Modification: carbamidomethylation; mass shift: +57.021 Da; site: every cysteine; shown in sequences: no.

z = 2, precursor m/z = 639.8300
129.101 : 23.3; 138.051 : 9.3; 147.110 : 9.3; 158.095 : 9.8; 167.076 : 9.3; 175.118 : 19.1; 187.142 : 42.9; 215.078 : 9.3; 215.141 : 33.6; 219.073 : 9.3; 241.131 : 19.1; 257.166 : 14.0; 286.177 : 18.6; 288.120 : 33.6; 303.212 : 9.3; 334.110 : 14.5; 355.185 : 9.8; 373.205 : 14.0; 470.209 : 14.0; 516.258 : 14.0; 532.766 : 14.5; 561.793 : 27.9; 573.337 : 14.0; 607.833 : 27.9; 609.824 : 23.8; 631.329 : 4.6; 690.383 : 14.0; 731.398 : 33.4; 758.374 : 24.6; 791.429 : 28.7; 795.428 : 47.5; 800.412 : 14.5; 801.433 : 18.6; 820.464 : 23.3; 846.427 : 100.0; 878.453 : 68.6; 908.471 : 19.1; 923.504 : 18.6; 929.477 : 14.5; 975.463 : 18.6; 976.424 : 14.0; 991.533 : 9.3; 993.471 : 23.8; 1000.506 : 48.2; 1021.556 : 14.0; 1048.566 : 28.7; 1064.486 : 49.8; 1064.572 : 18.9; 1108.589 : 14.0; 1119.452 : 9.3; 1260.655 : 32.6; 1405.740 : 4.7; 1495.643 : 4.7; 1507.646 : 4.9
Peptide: TEGISTSDVITR
Probability correct: 99%
Modifications: none
Formula: C52H91N15O22
Monoisotopic mass: 1277.6463 Da
Error: -0.7 ppm
Share of listed intensity explained: 19%
Bonds covered: 6 of 11
Fragment matches: 158.095 = y1-17 | 175.118 = y1 | 288.120 = b3 | 631.329 = prec-17(2+) | 690.383 = y6 | 791.429 = y7 | 878.453 = y8 | 991.533 = y9 | 1048.566 = y10

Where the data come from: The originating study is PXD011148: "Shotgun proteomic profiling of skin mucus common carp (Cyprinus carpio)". organism=Cyprinus carpio. Mucus solubilized in urea/thiourea/CHAPS lysis buffer, sonicated; 1D SDS-PAGE, silver staining, in-gel trypsin digestion; nano-LC on a 25 cm PepMap C18 column, TripleTOF 5600+ with IDA library runs and SWATH quantification. Experimental condition: material: skin mucus; treatment: Ichthyophthirius multifiliis exposure by cohabitation; time: 1 day post-exposure; group: exposed 1 day. The digestion used trypsin. Mass spectrometer: TripleTOF 5600.